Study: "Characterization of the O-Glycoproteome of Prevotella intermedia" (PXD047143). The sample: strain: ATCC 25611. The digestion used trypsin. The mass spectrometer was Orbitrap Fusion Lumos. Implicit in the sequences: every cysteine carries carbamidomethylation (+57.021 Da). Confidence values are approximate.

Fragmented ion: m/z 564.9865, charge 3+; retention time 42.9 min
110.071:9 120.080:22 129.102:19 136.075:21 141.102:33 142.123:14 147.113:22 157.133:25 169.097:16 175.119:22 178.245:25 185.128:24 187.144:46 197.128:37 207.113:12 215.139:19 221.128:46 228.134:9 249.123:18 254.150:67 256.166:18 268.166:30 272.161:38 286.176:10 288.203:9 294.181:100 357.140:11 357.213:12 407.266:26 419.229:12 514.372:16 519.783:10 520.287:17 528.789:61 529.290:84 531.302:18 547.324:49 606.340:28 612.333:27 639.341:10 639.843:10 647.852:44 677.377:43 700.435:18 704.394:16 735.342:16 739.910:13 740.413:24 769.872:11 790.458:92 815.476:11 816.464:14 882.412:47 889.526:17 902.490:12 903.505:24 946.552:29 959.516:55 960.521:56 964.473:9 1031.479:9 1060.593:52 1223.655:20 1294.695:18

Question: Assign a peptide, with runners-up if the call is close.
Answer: ITAIAYNGVLAAMTKR (confidence 0.99)

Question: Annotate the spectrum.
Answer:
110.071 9 none
120.080 22 none
129.102 19 none
136.075 21 imm Y
141.102 33 none
142.123 14 none
147.113 22 none
157.133 25 none
169.097 16 none
175.119 22 y1
178.245 25 none
185.128 24 none
187.144 46 a2
197.128 37 b2-H2O
207.113 12 none
215.139 19 b2
221.128 46 none
228.134 9 none
249.123 18 none
254.150 67 none
256.166 18 int(AIA)
268.166 30 b3-H2O
272.161 38 none
286.176 10 b3
288.203 9 none
294.181 100 none
357.140 11 none
357.213 12 int(TAIA)
407.266 26 none
419.229 12 int(AIAY)
514.372 16 none
519.783 10 none
520.287 17 none
528.789 61 none
529.290 84 none
531.302 18 none
547.324 49 none
606.340 28 y5
612.333 27 y11++
639.341 10 y12-NH3++
639.843 10 y12-NH3++ isotope
647.852 44 y12++
677.377 43 y6
700.435 18 none
704.394 16 y13++
735.342 16 none
739.910 13 y14++
740.413 24 none
769.872 11 none
790.458 92 y7
815.476 11 none
816.464 14 none
882.412 47 none
889.526 17 y8
902.490 12 none
903.505 24 none
946.552 29 y9
959.516 55 none
960.521 56 none
964.473 9 none
1031.479 9 none
1060.593 52 y10
1223.655 20 y11
1294.695 18 y12

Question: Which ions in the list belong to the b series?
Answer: b2 and b3.

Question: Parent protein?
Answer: TonB-dependent receptor (CLI71_08010, A0A2A6EEY0), residues 397 to 412; the same sequence is also encoded elsewhere (other genes: 13).